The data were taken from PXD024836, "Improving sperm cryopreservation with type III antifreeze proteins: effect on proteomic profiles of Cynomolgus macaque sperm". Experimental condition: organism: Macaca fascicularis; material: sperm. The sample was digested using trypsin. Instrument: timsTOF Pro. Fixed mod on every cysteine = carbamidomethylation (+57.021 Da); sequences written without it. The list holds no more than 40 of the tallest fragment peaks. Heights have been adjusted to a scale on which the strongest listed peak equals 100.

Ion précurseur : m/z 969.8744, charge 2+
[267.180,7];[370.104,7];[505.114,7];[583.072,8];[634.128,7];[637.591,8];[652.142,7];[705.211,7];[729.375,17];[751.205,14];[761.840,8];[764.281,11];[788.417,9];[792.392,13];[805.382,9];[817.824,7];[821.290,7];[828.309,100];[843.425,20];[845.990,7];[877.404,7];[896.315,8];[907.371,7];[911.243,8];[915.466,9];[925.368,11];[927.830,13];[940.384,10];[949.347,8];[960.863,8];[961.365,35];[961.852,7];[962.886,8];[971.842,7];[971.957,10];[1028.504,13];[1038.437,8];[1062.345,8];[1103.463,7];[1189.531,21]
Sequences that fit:
- CCN(-nh3)SM(ox)VCNAGGPTNLER (confidence 40%)
Measured neutral mass: 1937.734 Da
Fragment annotation: [(505.114, "b4"), (652.142, "b5"), (729.375, "y6"), (843.425, "y8"), (911.243, "b7"), (960.863, "p-H2O++"), (961.365, "p-NH3++"), (1028.504, "y10")]